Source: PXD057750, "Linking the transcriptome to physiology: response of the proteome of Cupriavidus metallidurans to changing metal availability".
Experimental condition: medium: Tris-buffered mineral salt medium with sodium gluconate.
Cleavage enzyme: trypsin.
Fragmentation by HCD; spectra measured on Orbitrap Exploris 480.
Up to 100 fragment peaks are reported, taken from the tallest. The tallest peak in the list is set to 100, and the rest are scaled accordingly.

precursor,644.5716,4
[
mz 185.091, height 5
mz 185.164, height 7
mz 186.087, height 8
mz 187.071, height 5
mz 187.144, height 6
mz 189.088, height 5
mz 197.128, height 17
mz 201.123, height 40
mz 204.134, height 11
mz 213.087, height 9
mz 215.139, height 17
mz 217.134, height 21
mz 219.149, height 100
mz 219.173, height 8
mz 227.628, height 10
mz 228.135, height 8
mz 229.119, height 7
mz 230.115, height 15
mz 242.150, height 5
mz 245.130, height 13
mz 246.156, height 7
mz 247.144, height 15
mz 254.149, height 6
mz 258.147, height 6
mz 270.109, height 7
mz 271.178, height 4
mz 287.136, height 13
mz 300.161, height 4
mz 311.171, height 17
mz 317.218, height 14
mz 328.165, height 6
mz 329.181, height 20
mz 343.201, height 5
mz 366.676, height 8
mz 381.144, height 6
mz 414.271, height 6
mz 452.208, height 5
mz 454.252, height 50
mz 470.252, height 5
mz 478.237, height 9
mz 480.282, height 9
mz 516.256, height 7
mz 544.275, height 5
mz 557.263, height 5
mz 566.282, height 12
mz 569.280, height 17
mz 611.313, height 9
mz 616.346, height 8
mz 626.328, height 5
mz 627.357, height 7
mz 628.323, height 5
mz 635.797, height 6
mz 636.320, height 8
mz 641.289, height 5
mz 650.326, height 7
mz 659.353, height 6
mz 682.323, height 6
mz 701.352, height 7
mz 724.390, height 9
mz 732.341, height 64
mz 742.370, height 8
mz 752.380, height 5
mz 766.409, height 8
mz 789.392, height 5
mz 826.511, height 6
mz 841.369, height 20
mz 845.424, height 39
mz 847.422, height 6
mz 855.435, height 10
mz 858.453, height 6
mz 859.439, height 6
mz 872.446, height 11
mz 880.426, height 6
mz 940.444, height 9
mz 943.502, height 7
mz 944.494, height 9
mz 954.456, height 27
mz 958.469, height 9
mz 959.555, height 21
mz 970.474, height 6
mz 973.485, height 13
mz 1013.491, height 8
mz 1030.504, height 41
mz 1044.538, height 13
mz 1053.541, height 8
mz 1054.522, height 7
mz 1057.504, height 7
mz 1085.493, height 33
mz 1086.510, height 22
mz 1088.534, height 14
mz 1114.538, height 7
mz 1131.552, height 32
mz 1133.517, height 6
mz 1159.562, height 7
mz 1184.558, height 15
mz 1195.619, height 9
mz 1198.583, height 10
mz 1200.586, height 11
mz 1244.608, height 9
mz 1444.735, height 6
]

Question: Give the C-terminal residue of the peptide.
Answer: It is arginine (R).

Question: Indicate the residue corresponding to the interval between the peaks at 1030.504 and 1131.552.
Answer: Observed 101.048, residue mass 101.048, matched to threonine (T).

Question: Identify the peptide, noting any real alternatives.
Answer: FVDDLRPDELMLTGQIYDHAAR (99%)

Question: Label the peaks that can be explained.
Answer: 219.149 a2; 227.628 y4 2+; 246.156 y2; 247.144 b2; 287.136 int TGQ; 300.161 y3-NH3; 366.676 y6 2+; 454.252 y4; 478.237 y8-H2O 2+; 566.282 y10 2+; 569.280 y5; 732.341 y6; 845.424 y7; 940.444 b8-H2O; 958.469 b8; 973.485 y8; 1013.491 y9-NH3; 1030.504 y9; 1114.538 y10-NH3; 1131.552 y10; 1200.586 b10; 1444.735 b12

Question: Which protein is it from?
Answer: Luciferase-like monooxygenase (Rmet_5936, Q1LAN1), residues 300 to 321.

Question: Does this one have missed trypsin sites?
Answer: No missed sites.

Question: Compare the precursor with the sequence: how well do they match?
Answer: Theoretical m/z = 644.5707, thus error = +1.4 ppm.